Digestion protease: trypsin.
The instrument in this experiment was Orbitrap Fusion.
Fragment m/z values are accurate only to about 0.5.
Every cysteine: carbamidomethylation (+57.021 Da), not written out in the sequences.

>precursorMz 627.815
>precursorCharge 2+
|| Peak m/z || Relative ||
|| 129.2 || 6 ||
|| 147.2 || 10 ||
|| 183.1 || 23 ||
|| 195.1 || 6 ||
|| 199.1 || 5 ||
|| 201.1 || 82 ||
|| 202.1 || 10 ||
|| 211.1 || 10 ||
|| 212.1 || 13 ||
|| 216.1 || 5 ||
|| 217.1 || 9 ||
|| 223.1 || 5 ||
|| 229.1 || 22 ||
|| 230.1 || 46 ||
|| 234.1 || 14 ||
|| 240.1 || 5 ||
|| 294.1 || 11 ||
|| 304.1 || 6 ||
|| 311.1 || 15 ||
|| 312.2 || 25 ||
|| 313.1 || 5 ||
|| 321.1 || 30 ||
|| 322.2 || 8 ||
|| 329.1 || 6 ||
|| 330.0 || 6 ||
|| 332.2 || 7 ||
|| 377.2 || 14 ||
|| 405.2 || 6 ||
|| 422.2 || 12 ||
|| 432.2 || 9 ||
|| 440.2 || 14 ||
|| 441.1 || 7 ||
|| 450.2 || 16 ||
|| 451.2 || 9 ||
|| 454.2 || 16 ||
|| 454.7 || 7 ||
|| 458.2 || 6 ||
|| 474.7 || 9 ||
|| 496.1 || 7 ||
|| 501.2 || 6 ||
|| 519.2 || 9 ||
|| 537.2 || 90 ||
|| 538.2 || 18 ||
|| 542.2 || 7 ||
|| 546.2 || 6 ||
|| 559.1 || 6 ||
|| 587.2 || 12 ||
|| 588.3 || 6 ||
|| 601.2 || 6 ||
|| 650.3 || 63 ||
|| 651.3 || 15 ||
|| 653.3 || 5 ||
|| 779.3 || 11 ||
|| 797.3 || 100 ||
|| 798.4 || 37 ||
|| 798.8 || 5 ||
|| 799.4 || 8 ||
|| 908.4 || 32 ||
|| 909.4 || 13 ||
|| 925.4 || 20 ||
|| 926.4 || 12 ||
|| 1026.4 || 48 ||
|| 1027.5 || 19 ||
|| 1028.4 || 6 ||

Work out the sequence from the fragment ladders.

From precursor m/z 627.815 and charge 2+, the neutral mass comes to 1253.615 Da.

For the y series, read from the C-terminus and start from water plus a proton (19.018):
y1 147.2: +128.2 = K/Q
y2 234.1: +86.9 = S
y3 321.1: +87.0 = S
y4 450.2: +129.1 = E
y5 537.2: +87.0 = S
y6 650.3: +113.1 = L/I
y7 797.3: +147.0 = F
y8 925.4: +128.1 = K/Q
y9 1026.4: +101.0 = T
From the end of the y ladder to the whole peptide (MH+): 228.2 = possibly D + L/I, or E + V, or M + P, or N + N

b ions read from the N-terminal end; the starting point is a proton (1.007):
b2 229.1: +228.1 = possibly D + L/I, or E + V, or M + P, or N + N
b3 330.0: +100.9 = T
b4 458.2: +128.2 = K/Q

These singly charged ions give only part of the sequence: <228.1>T(K/Q)FLSESS(K/Q). Each L may be isoleucine.

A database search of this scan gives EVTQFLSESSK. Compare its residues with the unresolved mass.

EV weighs 228.111, for the gap of 228.1.
The peptide's calculated mass is 1253.614 Da.

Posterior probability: 99%
Peak assignments:
y1-H2O+	129.2
y1+	147.2
a2+	201.1
b2-H2O+	211.1
y2-H2O+	216.1
y2-NH3+	217.1
b2+	229.1
y2+	234.1
y3-NH3+	304.1
b3-H2O+	312.2
y3+	321.1
b3+	330.0
y4-H2O+	432.2
b4-H2O+	440.2
y4+	450.2
y8-H2O++	454.2
b4+	458.2
y5-H2O+	519.2
y5+	537.2
y5+ M+1	538.2
b5-H2O+	587.2
y6+	650.3
y6+ M+1	651.3
y7-H2O+	779.3
y7+	797.3
y7+ M+1	798.4
y8-NH3+	908.4
y8-NH3+ M+1	909.4
y8+	925.4
y8+ M+1	926.4
y9+	1026.4
y9+ M+1	1027.5